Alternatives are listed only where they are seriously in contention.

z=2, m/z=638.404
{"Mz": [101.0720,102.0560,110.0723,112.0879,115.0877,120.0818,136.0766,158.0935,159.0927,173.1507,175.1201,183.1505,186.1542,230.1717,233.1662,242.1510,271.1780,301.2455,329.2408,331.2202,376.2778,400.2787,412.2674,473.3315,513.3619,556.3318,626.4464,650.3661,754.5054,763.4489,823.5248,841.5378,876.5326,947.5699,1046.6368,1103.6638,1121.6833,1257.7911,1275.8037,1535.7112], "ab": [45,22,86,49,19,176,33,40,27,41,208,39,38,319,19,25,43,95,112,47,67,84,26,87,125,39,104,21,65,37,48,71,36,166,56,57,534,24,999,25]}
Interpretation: (tmt)-VALLQSFLR [confident]
Chemical formula: C57[13C]4H103N14[15N]O14; Calculated mass: 1274.7913 Da; Intensity explained: 68%; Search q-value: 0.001; Protein's organism: Cupriavidus necator; Precursor neutral mass: 1274.793 Da; Order not fixed by the main ion series: F7-L8
Matched peaks: imm(Q) at 101.0720 | imm(R-NH3) at 112.0879 | imm(F) at 120.0818 | y1-NH3 at 158.0935 | y1 at 175.1201 | whole tag at 230.1717 | y2-NH3 at 271.1780 | a1 at 301.2455 | b1 at 329.2408 | b2 at 400.2787 | b3 at 513.3619 | b4 at 626.4464 | y5 at 650.3661 | b5 at 754.5054 | y6 at 763.4489 | b6-H2O at 823.5248 | b6 at 841.5378 | y7 at 876.5326 | y8 at 947.5699 | precursor at 1275.8037

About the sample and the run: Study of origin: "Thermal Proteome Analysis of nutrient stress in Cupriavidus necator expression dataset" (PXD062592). The sample was obtained from Cupriavidus necator H16. Sample conditions: strain: H16; material: cells. Proteins were proteolysed with trypsin. Acquisition instrument: Q Exactive. Charge deconvolution was applied to those fragments whose charge was readable.